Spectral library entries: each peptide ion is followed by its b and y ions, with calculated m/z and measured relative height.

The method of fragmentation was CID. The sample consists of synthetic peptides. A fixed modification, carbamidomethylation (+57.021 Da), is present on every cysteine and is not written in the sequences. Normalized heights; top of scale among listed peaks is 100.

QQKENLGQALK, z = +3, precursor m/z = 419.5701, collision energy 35
147.113	6	y1
166.121	1	y3++
193.113	1	b3++
230.150	1	y4++
257.124	2	b2
258.661	6	y5++
260.197	6	y2
314.656	1	b5++
315.203	9	y6++
331.234	18	y3
371.198	3	b6++
372.224	4	y7++
385.219	1	b3
399.709	1	b7++
436.745	1	y8++
459.293	17	y4
463.738	1	b8++
499.257	5	b9++
500.793	11	y9++
514.262	1	b4
516.314	100	y5
555.799	10	b10++
564.822	3	y10++
628.305	1	b5
629.398	7	y6
741.389	1	b6
743.441	1	y7
798.410	1	b7
872.484	1	y8
997.506	1	b9

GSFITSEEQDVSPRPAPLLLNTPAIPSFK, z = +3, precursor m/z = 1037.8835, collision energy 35
294.181	1	y2
296.179	1	y5++
331.697	1	y6++
381.213	1	y3
405.213	1	b4
478.266	17	y4
506.261	2	b5
544.311	1	y10++
591.350	2	y5
593.293	1	b6
657.395	1	y12++
662.387	1	y6
705.921	4	y13++
722.336	2	b7
741.440	1	y14++
759.440	13	y7
767.363	1	b14++
789.966	3	y15++
851.378	5	b8
851.408	5	b16++
860.488	6	y8
868.017	3	y16++
899.934	1	b17++
916.543	66	y17++
956.476	4	b18++
960.059	100	y18++
974.531	9	y9
979.437	5	b9
1009.594	15	y19++
1013.018	11	b19++
1067.107	13	y20++
1069.560	7	b20++
1087.615	8	y10
1094.464	5	b10
1126.582	5	b21++
1131.136	12	y21++
1177.105	15	b22++
1193.532	22	b11
1195.658	23	y22++
1200.699	3	y11
1225.632	1	b23++
1260.179	11	y23++
1261.150	7	b24++
1280.564	17	b12
1303.695	28	y24++
1313.783	1	y12
1317.692	39	b25++
1354.219	37	y25++
1377.617	1	b13
1410.761	5	y26++
1410.836	5	y13
1481.873	1	y14
1483.269	1	b28++
1527.811	1	y28++
1533.718	2	b14
1578.925	2	y15
1630.771	1	b15
1701.808	2	b16
1798.861	1	b17
1832.079	1	y17
1911.945	1	b18

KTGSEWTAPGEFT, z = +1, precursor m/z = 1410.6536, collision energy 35
396.177	1	y3
453.198	1	y4
503.246	2	b5
550.251	15	y5
621.288	6	y6
689.325	13	b6
722.336	1	y7
790.373	19	b7
861.410	100	b8
908.415	6	y8
958.463	4	b9
1015.484	4	b10
1037.457	1	y9
1124.490	1	y10
1144.527	33	b11
1181.511	1	y11
1282.559	3	y12
1291.595	54	b12

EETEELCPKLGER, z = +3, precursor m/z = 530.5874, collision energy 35
152.584	1	y2++
175.119	2	y1
181.095	1	y3++
237.637	1	y4++
259.092	5	b2
301.685	1	y5++
304.162	1	y2
350.211	16	y6++
360.140	7	b3
361.183	3	y3
430.226	100	y7++
474.267	6	y4
486.768	76	y8++
489.183	2	b4
551.290	78	y9++
602.362	3	y5
615.811	54	y10++
618.225	1	b5
666.335	40	y11++
699.415	2	y6
708.322	1	b12++
730.856	3	y12++
731.309	2	b6
859.445	1	y7
891.340	1	b7
972.530	1	y8
988.393	1	b8
1101.572	1	y9

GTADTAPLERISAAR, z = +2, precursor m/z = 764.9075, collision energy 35
230.114	1	b3
246.156	1	y2
317.193	1	y3
345.140	1	b4
401.730	1	y7++
404.225	2	y4
446.188	1	b5
458.272	1	y8++
506.799	6	y9++
517.225	6	b6
517.309	6	y5
542.317	5	y10++
563.299	1	b11++
592.841	100	y11++
606.815	1	b12++
614.278	1	b7
642.333	1	b13++
650.354	2	y12++
673.410	5	y6
677.852	1	b14++
685.873	2	y13++
727.362	1	b8
736.397	1	y14++
802.453	1	y7
856.405	2	b9
915.537	1	y8
1012.506	4	b10
1012.590	4	y9
1083.627	1	y10
1125.590	1	b11
1184.675	1	y11
1212.622	1	b12
1283.659	1	b13
1299.702	1	y12
1354.696	6	b14
1370.739	1	y13

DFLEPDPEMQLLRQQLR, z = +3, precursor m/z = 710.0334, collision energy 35
263.103	6	b2
288.203	1	y2
350.714	1	y5++
376.187	5	b3
407.256	1	y6++
416.262	1	y3
505.229	11	b4
544.320	1	y4
593.348	1	y9++
602.282	1	b5
657.869	2	y10++
700.421	10	y5
717.309	1	b6
763.909	4	y12++
792.890	1	b13++
812.435	100	y13++
813.505	16	y6
856.919	1	b14++
876.957	23	y14++
920.949	2	b15++
926.589	1	y7
933.499	27	y15++
943.404	2	b8
1007.033	1	y16++
1054.648	1	y8
1074.445	1	b9
1185.688	1	y9
1202.503	1	b10
1315.588	1	b11
1411.784	1	y11
1584.773	1	b13

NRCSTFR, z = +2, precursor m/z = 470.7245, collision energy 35
175.119	61	y1
271.151	23	b2
310.134	6	b5++
322.187	30	y2
335.652	65	y5++
413.703	19	y6++
423.235	26	y3
431.182	46	b3
510.267	31	y4
518.214	11	b4
619.262	64	b5
670.298	82	y5
766.330	100	b6
826.399	1	y6

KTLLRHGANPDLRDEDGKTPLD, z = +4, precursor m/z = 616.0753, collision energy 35
228.663	1	b4++
230.150	1	b2
247.129	2	y2
250.498	1	b6+++
269.505	1	b7+++
287.166	1	y5++
293.184	1	b8+++
331.198	1	b9+++
344.182	15	y3
363.549	1	b10+++
373.190	1	y7++
375.243	2	b6++
382.519	1	y10+++
401.891	1	b11+++
403.753	1	b7++
420.214	1	y11+++
437.711	1	y8++
439.272	3	b8++
439.586	3	b12+++
445.229	5	y4
456.318	1	b4
458.556	2	y12+++
491.620	3	b13+++
495.225	1	y9++
496.293	7	b9++
528.922	1	y14+++
529.962	5	b14+++
544.820	1	b10++
552.601	1	y15+++
571.608	8	y16+++
572.976	4	b15+++
573.275	4	y10++
573.324	4	y5
602.333	43	b11++
612.419	1	b5
617.294	1	y17+++
629.817	83	y11++
630.326	100	b17+++
630.346	100	y6
658.875	1	b12++
669.328	4	y18+++
673.024	3	b18+++
687.331	2	y12++
706.707	15	b19+++
707.022	15	y19+++
735.857	7	y13++
736.926	3	b13++
739.057	6	b20+++
745.373	57	y7
749.478	2	b6
776.752	2	b21+++
792.879	5	y14++
794.439	2	b14++
806.500	1	b7
828.397	1	y15++
856.908	3	y16++
874.415	2	y8
877.537	1	b8
916.474	3	b16++
925.437	2	y17++
944.985	8	b17++
989.442	1	y9
991.580	2	b9
1003.488	1	y18++
1009.032	1	b18++
1059.556	1	b19++
1088.632	1	b10
1116.572	1	y20++
1145.543	1	y10
1203.659	1	b11
1258.627	1	y11
1316.743	1	b12
1373.654	1	y12
1470.707	1	y13

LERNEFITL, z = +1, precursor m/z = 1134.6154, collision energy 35
346.234	1	y3
399.235	5	b3
493.302	1	y4
513.278	9	b4
622.345	1	y5
642.321	32	b5
736.388	1	y6
789.389	11	b6
892.489	75	y7
902.473	15	b7
1003.521	13	b8
1021.531	100	y8

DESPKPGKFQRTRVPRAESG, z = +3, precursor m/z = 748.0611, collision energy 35
245.077	4	b2
260.130	1	y5++
279.132	1	b5++
292.114	1	y3
332.109	2	b3
356.169	1	b7++
358.190	1	y7++
363.151	1	y4
420.217	1	b8++
429.162	1	b4
436.241	2	y8++
486.765	5	y9++
519.252	1	y5
557.257	11	b5
564.815	3	y10++
616.305	9	y6
628.845	3	y11++
654.309	3	b6
686.354	5	b12++
702.379	10	y12++
711.331	29	b7
715.373	16	y7
764.405	3	b13++
766.426	6	y13++
794.937	6	y14++
813.939	13	b14++
839.426	2	b8
843.463	100	y15++
862.466	1	b15++
871.474	2	y8
907.511	9	y16++
940.516	1	b16++
956.037	32	y17++
972.522	2	y9
976.035	1	b17++
986.494	1	b9
999.553	8	y18++
1040.556	1	b18++
1084.072	1	b19++
1114.553	1	b10
1128.623	1	y10
1256.682	1	y11
1270.654	1	b11
1371.702	1	b12
1626.871	1	b14

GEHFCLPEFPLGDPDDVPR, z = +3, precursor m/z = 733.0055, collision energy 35
236.103	1	b4++
272.172	9	y2
301.151	1	y5++
316.118	1	b5++
324.130	1	b3
349.677	10	y6++
371.240	8	y3
407.190	2	y7++
421.187	1	b7++
471.199	4	b4
485.708	2	b8++
486.267	6	y4
492.243	3	y9++
540.770	100	y10++
559.242	41	b9++
601.294	5	y5
607.769	38	b10++
614.304	31	y11++
631.229	12	b5
664.311	49	b11++
678.825	7	y12++
692.821	46	b12++
698.347	55	y6
727.352	1	y13++
744.313	21	b6
750.335	31	b13++
783.894	4	y14++
798.861	5	b14++
813.374	27	y7
841.366	4	b7
856.375	4	b15++
863.909	4	y15++
870.395	48	y8
913.888	9	b16++
937.443	3	y16++
963.422	40	b17++
970.409	16	b8
983.479	15	y9
1011.949	3	b18++
1070.494	2	y18++
1080.532	33	y10
1117.477	61	b9
1214.530	1	b10
1227.600	1	y11
1327.614	1	b11
1356.643	1	y12
1384.635	1	b12
1499.662	2	b13
1726.811	1	y15

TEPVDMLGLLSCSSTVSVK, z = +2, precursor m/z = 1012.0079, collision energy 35
328.150	1	b3
333.213	12	y3
427.219	1	b4
432.282	3	y4
477.732	1	y9++
533.329	4	y5
534.274	1	y10++
542.246	1	b5
619.326	1	y12++
620.361	7	y6
673.286	4	b6
675.869	1	y13++
707.393	11	y7
741.389	1	y14++
786.370	14	b7
798.902	1	y15++
843.392	4	b8
867.424	29	y8
896.963	100	y17++
954.456	76	y9
956.476	22	b9
1067.540	42	y10
1069.560	23	b10
1156.592	9	b11
1180.624	14	y11
1237.646	51	y12
1316.622	4	b12
1350.730	14	y13
1403.655	3	b13
1481.770	7	y14
1490.687	2	b14
1591.734	2	b15
1596.797	7	y15
1690.803	12	b16
1695.866	1	y16
1777.835	3	b17
1792.918	2	y17
1876.903	3	b18

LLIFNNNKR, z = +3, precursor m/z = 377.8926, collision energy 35
152.111	1	y2++
209.132	1	y3++
227.175	60	b2
266.154	1	y4++
303.214	4	y2
340.259	5	b3
453.251	100	y7++
479.279	1	b8++
487.328	1	b4
509.793	30	y8++
531.300	1	y4
601.371	1	b5
645.343	1	y5
715.414	1	b6
792.411	1	y6
829.457	1	b7
905.495	1	y7